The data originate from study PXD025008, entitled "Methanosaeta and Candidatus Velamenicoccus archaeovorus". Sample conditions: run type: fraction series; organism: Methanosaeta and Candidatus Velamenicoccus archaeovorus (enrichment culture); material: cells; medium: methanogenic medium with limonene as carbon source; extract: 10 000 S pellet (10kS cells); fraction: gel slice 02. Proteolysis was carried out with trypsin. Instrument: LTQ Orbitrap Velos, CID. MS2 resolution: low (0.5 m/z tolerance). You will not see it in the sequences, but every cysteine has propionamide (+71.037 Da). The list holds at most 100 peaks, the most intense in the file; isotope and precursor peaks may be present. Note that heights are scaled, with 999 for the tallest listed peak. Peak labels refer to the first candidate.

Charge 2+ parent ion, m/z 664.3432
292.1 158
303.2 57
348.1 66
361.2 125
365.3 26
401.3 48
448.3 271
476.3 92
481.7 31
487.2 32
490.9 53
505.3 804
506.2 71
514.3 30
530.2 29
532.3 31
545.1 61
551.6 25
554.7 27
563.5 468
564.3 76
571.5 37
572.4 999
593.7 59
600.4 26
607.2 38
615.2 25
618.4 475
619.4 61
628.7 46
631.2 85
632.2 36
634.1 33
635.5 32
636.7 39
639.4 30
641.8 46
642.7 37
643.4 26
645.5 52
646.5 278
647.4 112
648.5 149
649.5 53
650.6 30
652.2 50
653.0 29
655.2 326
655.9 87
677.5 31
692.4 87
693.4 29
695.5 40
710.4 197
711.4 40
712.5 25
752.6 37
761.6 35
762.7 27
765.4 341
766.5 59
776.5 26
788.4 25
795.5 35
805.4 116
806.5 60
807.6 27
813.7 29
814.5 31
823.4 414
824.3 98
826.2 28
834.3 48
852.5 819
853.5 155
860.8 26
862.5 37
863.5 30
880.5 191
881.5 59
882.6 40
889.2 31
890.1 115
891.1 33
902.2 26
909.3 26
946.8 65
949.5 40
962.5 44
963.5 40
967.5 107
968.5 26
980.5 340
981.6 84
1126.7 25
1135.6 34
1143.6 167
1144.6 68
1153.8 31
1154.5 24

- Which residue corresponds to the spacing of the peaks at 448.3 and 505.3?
  The gap equals 57.0 and corresponds to glycine (G), which has a residue mass of 57.0.

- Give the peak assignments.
  361.2  y2 +WR
448.3  y3 +S
505.3  y4 +G
618.4  y5 +I
765.4  y6 +F
852.5  y7 +S
980.5  y8 +Q
1143.6  y9 +Y
572.4  y9++
348.1  b3 +ALY
476.3  b4 +Q
710.4  b6 +SF
823.4  b7 +I
880.5  b8 +G
967.5  b9 +S
487.2  y4-H2O
600.4  y5-H2O
962.5  y8-H2O
692.4  b6-H2O
805.4  b7-H2O
862.5  b8-H2O
949.5  b9-H2O
1135.6  b10-H2O
563.5  b5 or y9-H2O++
655.2  prec-H2O++
506.2  y4 M+1
619.4  y5 M+1
711.4  b6 M+1
766.5  y6 M+1
824.3  b7 M+1
853.5  y7 M+1
881.5  b8 M+1
968.5  b9 M+1
981.6  y8 M+1
1144.6  y9 M+1

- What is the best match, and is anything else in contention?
  1. ALYQSFIGSWR [99%]

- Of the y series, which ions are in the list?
  y2, y3, y4, y5, y6, y7, y8 and y9.

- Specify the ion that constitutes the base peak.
  m/z 572.4 is identified as y9++, representing the last 9 residues (YQSFIGSWR), charge 2+.